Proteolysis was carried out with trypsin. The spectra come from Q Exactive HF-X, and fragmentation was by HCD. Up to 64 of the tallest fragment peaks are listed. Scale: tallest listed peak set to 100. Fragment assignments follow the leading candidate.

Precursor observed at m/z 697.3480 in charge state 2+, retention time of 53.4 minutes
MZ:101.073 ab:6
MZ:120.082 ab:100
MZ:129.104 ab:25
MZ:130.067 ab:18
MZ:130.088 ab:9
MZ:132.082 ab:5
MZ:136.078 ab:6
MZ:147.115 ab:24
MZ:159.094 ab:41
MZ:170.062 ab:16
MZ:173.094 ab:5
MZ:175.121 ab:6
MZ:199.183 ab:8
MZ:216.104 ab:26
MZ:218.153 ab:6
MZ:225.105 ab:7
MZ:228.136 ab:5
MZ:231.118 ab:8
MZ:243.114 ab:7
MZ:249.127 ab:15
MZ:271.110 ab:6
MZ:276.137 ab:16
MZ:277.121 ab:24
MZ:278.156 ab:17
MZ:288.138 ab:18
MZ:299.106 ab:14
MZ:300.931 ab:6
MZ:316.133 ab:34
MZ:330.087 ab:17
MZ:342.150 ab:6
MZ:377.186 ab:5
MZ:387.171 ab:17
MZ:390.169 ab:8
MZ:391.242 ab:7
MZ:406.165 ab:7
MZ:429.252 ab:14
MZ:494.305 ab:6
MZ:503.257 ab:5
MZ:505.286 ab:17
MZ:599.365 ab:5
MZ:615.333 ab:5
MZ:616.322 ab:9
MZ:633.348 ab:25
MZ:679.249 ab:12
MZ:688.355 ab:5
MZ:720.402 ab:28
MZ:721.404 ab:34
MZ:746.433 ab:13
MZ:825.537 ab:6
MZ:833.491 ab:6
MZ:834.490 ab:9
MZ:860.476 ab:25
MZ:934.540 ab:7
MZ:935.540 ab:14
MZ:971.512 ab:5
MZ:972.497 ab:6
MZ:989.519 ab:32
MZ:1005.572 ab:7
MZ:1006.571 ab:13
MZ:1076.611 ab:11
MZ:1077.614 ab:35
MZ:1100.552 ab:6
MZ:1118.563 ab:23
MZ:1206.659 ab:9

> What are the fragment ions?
[(147.115, "y1"), (278.156, "y2"), (391.242, "y3"), (505.286, "y4"), (633.348, "y5"), (746.433, "y6"), (860.476, "y7"), (989.519, "y8"), (1118.563, "y9"), (276.137, "b3"), (129.104, "y1-H2O"), (130.088, "y1-NH3"), (616.322, "y5-NH3"), (971.512, "y8-H2O"), (972.497, "y8-NH3"), (1100.552, "y9-H2O"), (387.171, "b4-H2O"), (101.073, "a2"), (406.165, "internal FEE"), (120.082, "imm. F")]

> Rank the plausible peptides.
* GAFEENIQNLMK, fairly confident, 90%